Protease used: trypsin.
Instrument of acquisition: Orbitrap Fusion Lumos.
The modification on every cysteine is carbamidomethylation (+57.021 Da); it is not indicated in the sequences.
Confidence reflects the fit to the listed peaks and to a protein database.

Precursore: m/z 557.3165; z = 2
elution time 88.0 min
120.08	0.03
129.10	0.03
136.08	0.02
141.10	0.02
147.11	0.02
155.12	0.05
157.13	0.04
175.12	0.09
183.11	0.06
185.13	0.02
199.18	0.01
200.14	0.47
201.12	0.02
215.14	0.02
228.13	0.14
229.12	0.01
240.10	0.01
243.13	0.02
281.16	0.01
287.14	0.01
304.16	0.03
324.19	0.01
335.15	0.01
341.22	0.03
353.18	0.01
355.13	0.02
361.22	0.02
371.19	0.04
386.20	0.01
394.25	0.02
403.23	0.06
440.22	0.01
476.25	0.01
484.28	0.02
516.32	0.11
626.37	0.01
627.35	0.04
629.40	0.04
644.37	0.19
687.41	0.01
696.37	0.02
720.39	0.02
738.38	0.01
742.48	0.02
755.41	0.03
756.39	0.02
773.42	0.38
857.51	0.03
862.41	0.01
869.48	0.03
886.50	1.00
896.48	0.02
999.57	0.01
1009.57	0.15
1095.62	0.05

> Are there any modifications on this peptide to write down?
The answer is no.

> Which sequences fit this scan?
NILEQLVER 99%

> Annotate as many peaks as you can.
886.50 -> y_7, 200.14 -> a_2, 773.42 -> y_6, 644.37 -> y_5, 228.13 -> b_2, 516.32 -> y_4, 175.12 -> y_1, 403.23 -> y_3, 371.19 -> int. LEQ, 627.35 -> y_5-NH3, 755.41 -> y_6-H2O, 341.22 -> b_3, 304.16 -> y_2, 869.48 -> y_7-NH3, 201.12 -> int. VE-CO, 756.39 -> y_6-NH3, 243.13 -> int. LE, 484.28 -> int. ILEQ, 215.14 -> int. LE-CO, 626.37 -> y_5-H2O, 386.20 -> y_3-NH3, 324.19 -> b_3-NH3, 287.14 -> y_2-NH3, 353.18 -> int. LEQ-H2O, 229.12 -> int. VE

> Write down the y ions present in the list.
y1, y2, y3, y4, y5, y6 and y7.

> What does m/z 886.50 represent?
The ion at m/z 886.50 is y_7, corresponding to the last 7 residues (LEQLVER), charge 1+.

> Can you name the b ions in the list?
b2 and b3.